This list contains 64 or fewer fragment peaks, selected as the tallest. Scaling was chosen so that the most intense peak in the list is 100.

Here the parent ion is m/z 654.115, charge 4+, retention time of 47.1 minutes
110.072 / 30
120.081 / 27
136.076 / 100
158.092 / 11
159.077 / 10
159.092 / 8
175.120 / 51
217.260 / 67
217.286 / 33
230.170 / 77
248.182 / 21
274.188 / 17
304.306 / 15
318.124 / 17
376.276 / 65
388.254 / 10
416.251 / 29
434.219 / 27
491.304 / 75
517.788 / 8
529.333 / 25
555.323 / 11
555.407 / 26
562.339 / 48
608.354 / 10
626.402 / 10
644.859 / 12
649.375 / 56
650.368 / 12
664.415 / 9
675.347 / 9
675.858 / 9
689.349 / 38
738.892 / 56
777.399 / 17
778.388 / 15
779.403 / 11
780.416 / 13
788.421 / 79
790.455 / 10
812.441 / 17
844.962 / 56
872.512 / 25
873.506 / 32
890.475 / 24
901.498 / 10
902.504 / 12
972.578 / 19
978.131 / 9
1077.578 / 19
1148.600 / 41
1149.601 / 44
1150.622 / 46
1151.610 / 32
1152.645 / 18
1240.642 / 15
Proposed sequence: (+229.16)-LSGPNNEAIDHVVILYSADK(+229.16)
Confidence in the match: very high
Close rivals: nothing close
Mods: a TMT 6/10/11-plex tag on the N-terminus and a TMT 6/10/11-plex tag on K20 | Theoretical neutral mass: 2612.4216 Da | Share of listed intensity explained: 47% | Cleavages seen: 11 of 19 | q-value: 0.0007 | Species: Rattus norvegicus | Residues whose order the peaks leave open: L1-N6, E7-D10
Peaks accounted for: 376.276 y1, 491.304 y2, 562.339 y3, 649.375 y4, 812.441 b6, 1240.642 b10, 689.349 b11^2, 738.892 b12^2, 788.421 b13^2, 844.962 b14^2, 901.498 b15^2, 779.403 b13-H2O^2, 159.077 SA internal, 110.072 immonium H, 136.076 immonium Y, 230.170 intact tag

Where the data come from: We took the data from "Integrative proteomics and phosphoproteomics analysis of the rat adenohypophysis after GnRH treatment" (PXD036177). The sample originates from Rattus norvegicus. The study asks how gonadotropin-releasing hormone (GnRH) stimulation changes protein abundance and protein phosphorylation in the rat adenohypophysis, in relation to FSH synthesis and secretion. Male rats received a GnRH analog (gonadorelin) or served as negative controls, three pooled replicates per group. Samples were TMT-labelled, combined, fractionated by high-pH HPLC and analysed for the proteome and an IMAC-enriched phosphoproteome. Experimental condition: material: adenohypophysis; multiplexed conditions: negative control and GnRH (gonadorelin) treated. The sample was digested using trypsin. MS2 spectra: HCD, acquired on Q Exactive HF.